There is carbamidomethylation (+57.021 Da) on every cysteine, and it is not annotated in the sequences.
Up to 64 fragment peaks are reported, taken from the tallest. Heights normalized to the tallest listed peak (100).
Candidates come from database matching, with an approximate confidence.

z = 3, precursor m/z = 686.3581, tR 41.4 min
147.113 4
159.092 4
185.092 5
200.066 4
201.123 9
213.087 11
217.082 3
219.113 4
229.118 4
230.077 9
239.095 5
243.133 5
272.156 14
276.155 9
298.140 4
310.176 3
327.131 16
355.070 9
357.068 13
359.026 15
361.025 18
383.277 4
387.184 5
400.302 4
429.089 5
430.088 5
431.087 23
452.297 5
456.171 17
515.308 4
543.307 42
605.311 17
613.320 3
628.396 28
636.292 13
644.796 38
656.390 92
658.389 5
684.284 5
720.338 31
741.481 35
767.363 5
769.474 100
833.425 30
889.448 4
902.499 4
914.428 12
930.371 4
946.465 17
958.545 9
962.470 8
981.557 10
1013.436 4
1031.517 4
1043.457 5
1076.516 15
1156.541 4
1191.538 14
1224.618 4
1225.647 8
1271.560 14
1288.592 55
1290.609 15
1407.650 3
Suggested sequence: RLLCLLPDNELDSLEEK
Assignment confidence: secure
PTMs: only the fixed ones
Calculated monoisotopic mass: 2056.0511 Da
Error: +0.7 ppm
Matched intensity: 74%
Protein's organism: Homo sapiens
Neutral mass: 2056.052 Da
Stretches of unproven order: R1-L3, S13-E15
Fragment assignments:
mz,ion
147.113,y(1)
276.155,y(2)
605.311,y(5)
720.338,y(6)
833.425,y(7)
962.470,y(8)
1076.516,y(9)
1191.538,y(10)
1288.592,y(11)
644.796,y(11)++
383.277,b(3)
543.307,b(4)
272.156,b(4)++
656.390,b(5)
769.474,b(6)
981.557,b(8)
387.184,y(3)-H2O
1271.560,y(11)-NH3
636.292,y(11)-NH3++
515.308,a(4)
628.396,a(5)
741.481,a(6)
185.092,int(PD-CO)
201.123,int(SL)
213.087,int(PD)
229.118,int(LD)
230.077,int(DN)
243.133,int(EL)
327.131,int(PDN)
456.171,int(PDNE)
684.284,int(PDNELD)

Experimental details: Species of origin: Homo sapiens. Note that fragmentation was by HCD.